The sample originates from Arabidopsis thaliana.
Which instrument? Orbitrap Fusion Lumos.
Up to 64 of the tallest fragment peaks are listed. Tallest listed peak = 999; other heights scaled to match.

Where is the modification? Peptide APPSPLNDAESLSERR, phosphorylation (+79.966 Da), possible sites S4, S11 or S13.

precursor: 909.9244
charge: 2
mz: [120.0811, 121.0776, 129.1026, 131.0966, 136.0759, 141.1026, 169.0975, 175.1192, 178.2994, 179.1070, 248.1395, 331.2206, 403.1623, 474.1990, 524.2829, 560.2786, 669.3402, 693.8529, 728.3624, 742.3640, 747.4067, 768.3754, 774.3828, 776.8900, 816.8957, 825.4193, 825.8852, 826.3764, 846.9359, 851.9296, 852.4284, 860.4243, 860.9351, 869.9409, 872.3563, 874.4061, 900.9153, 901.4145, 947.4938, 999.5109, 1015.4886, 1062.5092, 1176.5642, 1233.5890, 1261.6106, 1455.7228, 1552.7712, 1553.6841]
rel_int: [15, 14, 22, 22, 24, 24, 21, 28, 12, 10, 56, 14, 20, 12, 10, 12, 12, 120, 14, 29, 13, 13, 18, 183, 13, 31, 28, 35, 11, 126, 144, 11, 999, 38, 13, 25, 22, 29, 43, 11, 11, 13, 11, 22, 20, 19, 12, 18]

The signal assigned to y12(2+) at 693.8529, b8 at 872.3563 and y8 at 947.4938 is compatible with S4 and not with S11. There is a fit between y12(2+) at 693.8529, b8 at 872.3563 and y8 at 947.4938 and S4, and none between y12(2+) at 693.8529, b8 at 872.3563 and y8 at 947.4938 and S13. The residue carrying it is S4: APPS[+79.9663]PLNDAESLSERR.

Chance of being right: 99%
Matched peaks:
- y1, 175.1192
- y2, 331.2206
- y6, 747.4067
- y8, 947.4938
- y9, 1062.5092
- y10, 1176.5642
- y12(2+), 693.8529
- y13, 1553.6841
- y14(2+), 825.8852
- y15(2+), 874.4061
- b2, 169.0975
- b8, 872.3563
- y13-H3PO4, 1455.7228
- y13-H3PO4(2+), 728.3624
- y14-H3PO4, 1552.7712
- y14-H3PO4(2+), 776.8900
- y15-H3PO4(2+), 825.4193
- b3-H2O, 248.1395
- b8-H3PO4, 774.3828
- b13-H3PO4, 1261.6106
- a2, 141.1026
- precursor-H3PO4(2+), 860.9351
- precursor-H2O(2+), 900.9153
- precursor-NH3(2+), 901.4145
- y14(2+) isotope, 826.3764